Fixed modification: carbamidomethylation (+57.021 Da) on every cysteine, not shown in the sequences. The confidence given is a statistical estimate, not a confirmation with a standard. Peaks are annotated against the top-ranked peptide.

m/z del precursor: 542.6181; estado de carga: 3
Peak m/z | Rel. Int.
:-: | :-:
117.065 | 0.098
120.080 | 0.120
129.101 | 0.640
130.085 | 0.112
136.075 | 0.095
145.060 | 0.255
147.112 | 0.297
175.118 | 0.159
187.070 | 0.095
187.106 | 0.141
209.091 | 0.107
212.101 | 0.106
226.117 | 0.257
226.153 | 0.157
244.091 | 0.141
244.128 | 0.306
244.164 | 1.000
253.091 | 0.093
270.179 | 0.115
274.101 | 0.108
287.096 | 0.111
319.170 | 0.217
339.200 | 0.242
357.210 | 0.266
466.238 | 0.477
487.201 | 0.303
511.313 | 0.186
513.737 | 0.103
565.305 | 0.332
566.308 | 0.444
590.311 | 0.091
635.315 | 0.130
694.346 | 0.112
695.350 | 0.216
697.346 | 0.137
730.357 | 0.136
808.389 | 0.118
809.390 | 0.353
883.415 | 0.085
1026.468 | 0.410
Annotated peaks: 147.112 = y1 +K | 244.164 = y2 +P | 730.357 = y6 | 635.315 = y11^2 | 244.128 = b2 +DK | 357.210 = b3 +L | 129.101 = y1-H2O | 130.085 = y1-NH3 | 226.153 = y2-H2O | 226.117 = b2-H2O | 339.200 = b3-H2O | 319.170 = b6-H2O^2 | 487.201 = int. PHHD
Best match: DKLPNSQLPHHDPK (confidence 0.90)
Molecular formula: C71H112N22O22 | Calculated mass: 1624.8322 Da | Precursor mass error: +0.2 ppm | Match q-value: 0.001 | From protein: Ribosomal protein S6 kinase (RPS6KA1, A0A671VA79) | Neutral mass: 1624.832 Da

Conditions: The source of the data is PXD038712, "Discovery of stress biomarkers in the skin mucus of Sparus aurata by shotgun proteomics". Organism(s): Sparus aurata. Recorded for this sample: material: skin mucus; treatment: repeated net-handling. The protease used was trypsin. Spectra were acquired on Q Exactive.